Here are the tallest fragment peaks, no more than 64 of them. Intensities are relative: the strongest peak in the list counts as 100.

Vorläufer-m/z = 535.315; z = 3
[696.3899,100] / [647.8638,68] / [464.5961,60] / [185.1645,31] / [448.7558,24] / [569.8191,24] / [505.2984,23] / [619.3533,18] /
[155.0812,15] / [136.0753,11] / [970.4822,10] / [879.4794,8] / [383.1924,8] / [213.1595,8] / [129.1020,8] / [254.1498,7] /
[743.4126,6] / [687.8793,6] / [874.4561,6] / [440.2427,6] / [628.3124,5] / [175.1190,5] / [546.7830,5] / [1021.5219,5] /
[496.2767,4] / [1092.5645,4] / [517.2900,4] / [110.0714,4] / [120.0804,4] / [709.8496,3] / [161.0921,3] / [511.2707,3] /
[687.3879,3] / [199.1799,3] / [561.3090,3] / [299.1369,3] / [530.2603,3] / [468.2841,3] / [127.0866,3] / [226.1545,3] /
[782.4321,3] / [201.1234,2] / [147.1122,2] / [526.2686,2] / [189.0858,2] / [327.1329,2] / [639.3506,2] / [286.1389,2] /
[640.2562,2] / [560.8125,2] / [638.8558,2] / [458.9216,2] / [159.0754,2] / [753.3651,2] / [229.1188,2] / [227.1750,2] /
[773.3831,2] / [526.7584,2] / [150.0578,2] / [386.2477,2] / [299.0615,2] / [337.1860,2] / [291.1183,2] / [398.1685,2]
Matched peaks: {"175.1190": "y1", "448.7558": "y8(2+)", "505.2984": "y9(2+)", "569.8191": "y10(2+)", "619.3533": "y11(2+)", "647.8638": "y12(2+)", "696.3899": "y13(2+)", "464.5961": "y13(3+)", "213.1595": "b2", "782.4321": "y7-NH3", "879.4794": "y8-NH3", "440.2427": "y8-NH3(2+)", "560.8125": "y10-H2O(2+)", "561.3090": "y10-NH3(2+)", "638.8558": "y12-H2O(2+)", "639.3506": "y12-NH3(2+)", "687.3879": "y13-H2O(2+)", "687.8793": "y13-NH3(2+)", "185.1645": "a2", "127.0866": "int(PG-CO)", "155.0812": "int(PG)", "201.1234": "int(IS)", "229.1188": "int(VE)", "254.1498": "int(PGV)", "286.1389": "int(GVE)", "383.1924": "int(PGVE)", "496.2767": "int(PGVEL)"}
Top hit: VIPGVELPPRNGISR (confidence 99%)
Modified residues: none; Calculated mass: 1602.9206 Da; From protein: Aminomethyltransferase (gcvT, B2UNH2); Residues: 162-176; Protein's organism: Akkermansia muciniphila; Order not fixed by the main ion series: V1-I2, P8-S14
Further peaks fit a co-eluting peptide: TSYYAFMSQRPQK [z=3] - y1 147.1122, b2 189.0858, y6 743.4126, y7 874.4561, y8 1021.5219, y9 1092.5645

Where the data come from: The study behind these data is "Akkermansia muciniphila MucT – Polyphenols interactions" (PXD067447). Biological source: Akkermansia muciniphila ATCC BAA-835. The sample: strain: MucT (ATCC BAA-835); material: cells; medium: basal medium; treatment: vehicle control; time: 21 h. Peptides were produced with trypsin as the protease. MS/MS on Orbitrap Exploris 480, fragmentation by HCD.